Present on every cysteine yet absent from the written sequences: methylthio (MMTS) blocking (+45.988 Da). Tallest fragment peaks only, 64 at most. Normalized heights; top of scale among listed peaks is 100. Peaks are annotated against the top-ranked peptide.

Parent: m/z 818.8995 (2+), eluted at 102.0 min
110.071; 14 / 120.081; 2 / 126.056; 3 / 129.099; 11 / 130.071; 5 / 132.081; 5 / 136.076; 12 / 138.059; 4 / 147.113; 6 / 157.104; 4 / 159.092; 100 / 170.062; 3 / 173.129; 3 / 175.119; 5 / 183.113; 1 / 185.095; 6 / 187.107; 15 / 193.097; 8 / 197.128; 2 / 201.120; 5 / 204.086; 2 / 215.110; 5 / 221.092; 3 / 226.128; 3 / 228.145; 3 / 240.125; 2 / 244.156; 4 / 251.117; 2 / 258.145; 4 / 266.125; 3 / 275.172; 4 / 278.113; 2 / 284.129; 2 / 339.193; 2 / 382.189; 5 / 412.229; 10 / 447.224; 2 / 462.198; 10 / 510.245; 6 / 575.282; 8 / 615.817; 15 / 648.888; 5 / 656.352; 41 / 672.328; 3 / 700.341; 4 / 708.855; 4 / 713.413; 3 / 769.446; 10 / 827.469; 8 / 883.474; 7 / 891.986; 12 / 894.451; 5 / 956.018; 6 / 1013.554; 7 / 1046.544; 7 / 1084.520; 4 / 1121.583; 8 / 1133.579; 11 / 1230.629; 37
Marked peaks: 147.113 = y1 +K | 275.172 = y2 +Q | 412.229 = y3 +H | 656.352 = y5 +PF | 883.474 = y7 +NI | 1046.544 = y8 +Y | 1133.579 = y9 +S | 1230.629 = y10 +P | 615.817 = y10^2+ | 708.855 = y11^2+ +W | 221.092 = b2 +GY | 258.145 = y2-NH3 | 700.341 = y11-NH3^2+ | 193.097 = a2 | 266.125 = int HQ | 278.113 = int YN | 382.189 = int PFH | 462.198 = int PSYN | 510.245 = int PFHQ | 575.282 = int PSYNI | 110.071 = immonium H | 120.081 = immonium F | 136.076 = immonium Y | 159.092 = immonium W
Sequence: GYWPSYNIPFHQK (99%)
Modified residues: none; Calculated monoisotopic mass: 1635.7834 Da; Protein match: Phospholipase B-like (PLBD1, A0A8V0Y3T8); Observed mass: 1635.784 Da

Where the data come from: The analysed material came from Gallus gallus. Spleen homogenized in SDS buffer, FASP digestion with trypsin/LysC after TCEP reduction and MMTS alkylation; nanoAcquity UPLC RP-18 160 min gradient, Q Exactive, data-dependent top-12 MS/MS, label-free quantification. Sample conditions: strain: specific-pathogen-free White Leghorn; material: spleen; time: 4 days post-infection. Peptides were generated by digestion with trypsin. The mass spectrometer used for acquisition was Q Exactive.